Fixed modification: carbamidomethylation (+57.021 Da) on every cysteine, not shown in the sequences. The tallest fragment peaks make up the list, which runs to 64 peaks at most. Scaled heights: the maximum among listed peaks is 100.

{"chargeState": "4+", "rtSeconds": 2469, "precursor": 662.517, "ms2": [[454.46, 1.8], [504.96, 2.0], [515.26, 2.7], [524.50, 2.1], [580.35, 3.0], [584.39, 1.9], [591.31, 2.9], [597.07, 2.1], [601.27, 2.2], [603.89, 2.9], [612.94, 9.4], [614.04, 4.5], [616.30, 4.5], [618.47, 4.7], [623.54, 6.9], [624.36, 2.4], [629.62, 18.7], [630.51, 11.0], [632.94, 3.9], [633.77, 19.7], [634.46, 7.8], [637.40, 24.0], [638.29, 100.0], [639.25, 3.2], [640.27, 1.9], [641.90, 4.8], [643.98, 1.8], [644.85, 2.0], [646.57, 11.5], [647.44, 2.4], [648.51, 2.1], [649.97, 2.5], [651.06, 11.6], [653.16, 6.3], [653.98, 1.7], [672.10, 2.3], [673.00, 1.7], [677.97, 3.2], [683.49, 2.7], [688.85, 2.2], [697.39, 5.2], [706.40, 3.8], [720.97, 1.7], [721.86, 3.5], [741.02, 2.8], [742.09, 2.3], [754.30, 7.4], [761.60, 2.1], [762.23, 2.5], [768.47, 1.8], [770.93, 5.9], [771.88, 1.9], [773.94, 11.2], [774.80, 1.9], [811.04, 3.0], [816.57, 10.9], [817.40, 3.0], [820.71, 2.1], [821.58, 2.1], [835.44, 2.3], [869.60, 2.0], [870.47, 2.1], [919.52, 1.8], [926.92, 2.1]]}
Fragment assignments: 612.94 y14^3 | 651.06 y15^3 +N | 773.94 y19^3 | 816.57 y20^3 +K | 634.46 b12-H3PO4^2 | 638.29 precursor-H3PO4^4
First choice: AEKPSALNS[+79.9663]EEETHEQS[+79.9663]TEQDK (toss-up); AEKPSALNS[+79.9663]EEETHEQST[+79.9663]EQDK (long shot); AEKPSALNS[+79.9663]EEET[+79.9663]HEQSTEQDK (long shot)
Same sequence; the site is what is uncertain.
From protein: SPARC-like protein 1 (Sparcl1, P70663) | Protein positions: 62-83 | Organism: Mus musculus

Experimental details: The sample derives from Mus musculus. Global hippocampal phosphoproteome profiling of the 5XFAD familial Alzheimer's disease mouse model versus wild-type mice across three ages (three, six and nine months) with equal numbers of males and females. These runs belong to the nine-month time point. Experimental condition: material: hippocampus; time: 9 months of age; extract: TiO2-enriched phosphopeptides. The proteins were cleaved with trypsin. Instrument = LTQ Orbitrap Elite; fragmentation = CID. MS2 resolution: low (0.5 m/z tolerance).